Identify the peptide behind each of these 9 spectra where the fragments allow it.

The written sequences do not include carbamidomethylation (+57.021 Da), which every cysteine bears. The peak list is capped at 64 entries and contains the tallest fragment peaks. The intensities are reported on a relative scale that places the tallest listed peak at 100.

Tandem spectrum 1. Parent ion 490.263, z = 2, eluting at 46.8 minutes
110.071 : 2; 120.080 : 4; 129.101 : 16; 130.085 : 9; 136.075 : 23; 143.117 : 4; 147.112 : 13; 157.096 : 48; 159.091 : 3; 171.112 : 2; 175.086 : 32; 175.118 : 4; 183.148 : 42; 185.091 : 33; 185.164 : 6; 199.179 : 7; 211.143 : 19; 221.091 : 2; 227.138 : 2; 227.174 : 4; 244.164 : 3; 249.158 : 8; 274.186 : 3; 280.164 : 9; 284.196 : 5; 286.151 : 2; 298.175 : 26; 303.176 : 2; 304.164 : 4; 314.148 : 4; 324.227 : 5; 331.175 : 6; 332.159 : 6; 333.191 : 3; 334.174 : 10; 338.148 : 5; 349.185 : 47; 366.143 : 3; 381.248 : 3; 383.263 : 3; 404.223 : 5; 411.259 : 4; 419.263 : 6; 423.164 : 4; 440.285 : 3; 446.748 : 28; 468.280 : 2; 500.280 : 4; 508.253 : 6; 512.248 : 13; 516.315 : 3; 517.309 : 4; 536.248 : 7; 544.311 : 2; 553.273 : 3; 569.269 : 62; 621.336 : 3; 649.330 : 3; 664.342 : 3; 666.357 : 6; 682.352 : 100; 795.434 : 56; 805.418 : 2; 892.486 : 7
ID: none found
Observed mass: 978.511 Da

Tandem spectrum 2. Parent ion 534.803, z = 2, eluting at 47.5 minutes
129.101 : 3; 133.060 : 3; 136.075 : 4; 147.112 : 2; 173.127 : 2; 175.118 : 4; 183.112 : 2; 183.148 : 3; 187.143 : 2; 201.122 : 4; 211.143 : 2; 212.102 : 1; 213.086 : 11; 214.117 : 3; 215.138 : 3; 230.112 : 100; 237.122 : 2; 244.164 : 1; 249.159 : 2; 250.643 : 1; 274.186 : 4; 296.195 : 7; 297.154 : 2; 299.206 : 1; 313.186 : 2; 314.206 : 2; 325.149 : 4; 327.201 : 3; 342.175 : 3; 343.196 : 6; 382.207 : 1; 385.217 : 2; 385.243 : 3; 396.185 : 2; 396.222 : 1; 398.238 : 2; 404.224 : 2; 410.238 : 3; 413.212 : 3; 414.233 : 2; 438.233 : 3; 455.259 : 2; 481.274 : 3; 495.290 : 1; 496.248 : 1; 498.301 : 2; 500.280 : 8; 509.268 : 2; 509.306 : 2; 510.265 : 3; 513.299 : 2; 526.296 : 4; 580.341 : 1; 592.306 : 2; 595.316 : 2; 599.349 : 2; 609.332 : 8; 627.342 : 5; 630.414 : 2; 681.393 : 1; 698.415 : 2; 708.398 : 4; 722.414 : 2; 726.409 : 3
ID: TQVIEHITK 0.45
Observed mass: 1067.591 Da
Ion assignments:
  147.112 y1
  498.301 y4
  627.342 y5
  230.112 b2
  129.101 y1-H2O
  481.274 y4-NH3
  609.332 y5-H2O
  722.414 y6-H2O
  212.102 b2-H2O
  213.086 b2-NH3
  526.296 precursor-NH3^2+
  187.143 internal-IT-CO
  215.138 internal-IT

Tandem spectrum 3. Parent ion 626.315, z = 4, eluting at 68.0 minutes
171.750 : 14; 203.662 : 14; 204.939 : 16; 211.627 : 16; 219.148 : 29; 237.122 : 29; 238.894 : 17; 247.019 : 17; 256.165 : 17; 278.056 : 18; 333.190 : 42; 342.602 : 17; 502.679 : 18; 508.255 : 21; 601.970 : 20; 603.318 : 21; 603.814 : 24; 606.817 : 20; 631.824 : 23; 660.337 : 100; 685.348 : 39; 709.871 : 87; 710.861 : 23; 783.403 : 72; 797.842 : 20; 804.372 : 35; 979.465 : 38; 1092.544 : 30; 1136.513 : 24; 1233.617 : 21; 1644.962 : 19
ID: unassigned
Observed mass: 2501.231 Da

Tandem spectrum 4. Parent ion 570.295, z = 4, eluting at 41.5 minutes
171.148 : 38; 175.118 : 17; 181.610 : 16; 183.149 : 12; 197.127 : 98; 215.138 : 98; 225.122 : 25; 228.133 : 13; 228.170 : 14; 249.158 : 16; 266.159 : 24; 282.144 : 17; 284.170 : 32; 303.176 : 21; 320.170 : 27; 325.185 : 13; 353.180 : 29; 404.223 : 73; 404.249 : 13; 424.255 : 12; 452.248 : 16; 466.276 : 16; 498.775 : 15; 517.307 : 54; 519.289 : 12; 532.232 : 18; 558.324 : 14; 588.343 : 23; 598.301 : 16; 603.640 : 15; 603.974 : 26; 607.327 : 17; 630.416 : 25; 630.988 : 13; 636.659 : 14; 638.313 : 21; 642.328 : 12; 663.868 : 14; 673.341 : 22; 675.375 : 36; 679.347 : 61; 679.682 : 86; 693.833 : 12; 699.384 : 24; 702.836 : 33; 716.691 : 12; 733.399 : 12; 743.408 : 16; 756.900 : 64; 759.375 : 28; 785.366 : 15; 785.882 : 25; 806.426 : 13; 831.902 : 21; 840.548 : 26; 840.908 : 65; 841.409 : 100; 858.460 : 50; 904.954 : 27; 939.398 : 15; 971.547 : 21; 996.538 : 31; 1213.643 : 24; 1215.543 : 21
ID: no confident match
Observed mass: 2277.151 Da

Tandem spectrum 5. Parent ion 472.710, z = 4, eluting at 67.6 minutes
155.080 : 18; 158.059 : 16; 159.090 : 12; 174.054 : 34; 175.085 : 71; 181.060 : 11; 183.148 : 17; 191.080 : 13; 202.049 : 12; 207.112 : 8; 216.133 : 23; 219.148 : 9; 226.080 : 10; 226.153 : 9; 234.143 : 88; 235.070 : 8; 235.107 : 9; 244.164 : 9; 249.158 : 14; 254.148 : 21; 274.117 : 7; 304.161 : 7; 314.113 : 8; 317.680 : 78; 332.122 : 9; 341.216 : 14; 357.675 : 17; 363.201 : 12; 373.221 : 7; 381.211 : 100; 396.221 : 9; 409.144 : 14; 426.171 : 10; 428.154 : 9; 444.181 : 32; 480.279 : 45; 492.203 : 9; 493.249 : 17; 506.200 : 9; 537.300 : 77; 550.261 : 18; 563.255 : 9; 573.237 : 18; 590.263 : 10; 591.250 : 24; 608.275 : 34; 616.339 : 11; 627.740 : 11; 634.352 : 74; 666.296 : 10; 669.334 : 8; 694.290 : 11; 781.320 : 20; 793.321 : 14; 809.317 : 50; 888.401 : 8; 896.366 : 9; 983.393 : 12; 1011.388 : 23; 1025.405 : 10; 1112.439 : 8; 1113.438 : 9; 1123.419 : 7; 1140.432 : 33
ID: unknown
Observed mass: 1886.811 Da

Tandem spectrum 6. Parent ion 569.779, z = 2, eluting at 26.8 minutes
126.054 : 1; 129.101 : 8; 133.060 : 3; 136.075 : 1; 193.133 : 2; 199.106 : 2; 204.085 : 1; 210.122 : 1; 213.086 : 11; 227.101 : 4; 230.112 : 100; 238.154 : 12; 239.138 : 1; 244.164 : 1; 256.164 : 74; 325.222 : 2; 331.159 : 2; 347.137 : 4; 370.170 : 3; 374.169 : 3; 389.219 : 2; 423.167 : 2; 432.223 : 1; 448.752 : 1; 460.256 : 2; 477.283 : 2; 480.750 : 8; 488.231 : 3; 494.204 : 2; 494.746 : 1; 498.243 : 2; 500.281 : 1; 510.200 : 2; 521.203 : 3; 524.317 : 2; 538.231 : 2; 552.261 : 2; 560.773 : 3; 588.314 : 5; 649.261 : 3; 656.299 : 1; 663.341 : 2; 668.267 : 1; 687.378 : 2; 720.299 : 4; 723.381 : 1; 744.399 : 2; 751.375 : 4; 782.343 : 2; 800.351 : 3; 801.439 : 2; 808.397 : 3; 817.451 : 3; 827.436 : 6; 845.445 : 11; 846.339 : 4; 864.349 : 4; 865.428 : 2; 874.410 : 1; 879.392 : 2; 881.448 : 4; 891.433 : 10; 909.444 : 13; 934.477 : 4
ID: unassigned
Observed mass: 1137.543 Da

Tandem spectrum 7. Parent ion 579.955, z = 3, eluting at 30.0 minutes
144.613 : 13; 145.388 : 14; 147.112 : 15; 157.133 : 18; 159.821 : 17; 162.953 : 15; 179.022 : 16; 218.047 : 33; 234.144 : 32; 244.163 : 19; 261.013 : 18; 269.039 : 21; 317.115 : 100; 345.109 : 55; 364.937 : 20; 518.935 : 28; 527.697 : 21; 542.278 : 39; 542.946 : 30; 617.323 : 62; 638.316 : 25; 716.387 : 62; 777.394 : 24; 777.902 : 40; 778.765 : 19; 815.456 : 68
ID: not identified
Observed mass: 1736.843 Da

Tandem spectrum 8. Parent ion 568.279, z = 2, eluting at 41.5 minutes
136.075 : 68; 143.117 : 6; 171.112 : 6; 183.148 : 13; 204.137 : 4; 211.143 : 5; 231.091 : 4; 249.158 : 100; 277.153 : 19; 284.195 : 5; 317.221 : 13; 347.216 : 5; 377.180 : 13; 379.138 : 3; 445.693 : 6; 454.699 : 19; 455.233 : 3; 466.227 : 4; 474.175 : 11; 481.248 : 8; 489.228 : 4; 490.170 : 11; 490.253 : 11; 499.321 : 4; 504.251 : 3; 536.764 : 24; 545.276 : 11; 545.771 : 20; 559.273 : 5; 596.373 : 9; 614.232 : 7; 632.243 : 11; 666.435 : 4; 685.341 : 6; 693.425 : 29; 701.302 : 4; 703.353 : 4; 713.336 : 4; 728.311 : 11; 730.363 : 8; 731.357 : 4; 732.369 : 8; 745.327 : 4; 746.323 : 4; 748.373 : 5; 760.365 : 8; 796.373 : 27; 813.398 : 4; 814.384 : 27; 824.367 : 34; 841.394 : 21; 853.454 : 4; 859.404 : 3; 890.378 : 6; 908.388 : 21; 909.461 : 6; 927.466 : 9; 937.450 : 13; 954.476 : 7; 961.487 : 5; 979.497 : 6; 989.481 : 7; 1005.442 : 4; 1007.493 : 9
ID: none found
Observed mass: 1134.543 Da

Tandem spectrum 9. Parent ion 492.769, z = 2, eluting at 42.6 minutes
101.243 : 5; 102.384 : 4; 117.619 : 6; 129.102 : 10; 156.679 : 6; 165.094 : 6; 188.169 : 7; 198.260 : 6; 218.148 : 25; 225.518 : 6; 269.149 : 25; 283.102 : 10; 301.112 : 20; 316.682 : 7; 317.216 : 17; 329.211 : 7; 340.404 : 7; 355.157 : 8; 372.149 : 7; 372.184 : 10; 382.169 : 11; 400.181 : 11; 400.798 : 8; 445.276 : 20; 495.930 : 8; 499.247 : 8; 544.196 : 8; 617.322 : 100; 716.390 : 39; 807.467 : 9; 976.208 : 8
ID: unassigned
Observed mass: 983.523 Da

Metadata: Species: Mus musculus. The study asks how the Rac-GEF Tiam1 controls neutrophil adhesion, migration and effector responses. Proteins binding nucleotide-free GST-Rac1-G15A were pulled down from fMLP-stimulated wild type and Tiam1 knockout mouse neutrophils and identified by mass spectrometry. Sample conditions: material: neutrophils; treatment: fMLP; bait GST-Rac1-G15A; extract: GST-Rac1-G15A pull-down, high-pH reversed-phase fractions. The proteins were cleaved with trypsin. Which instrument and fragmentation? Orbitrap Fusion Lumos and HCD.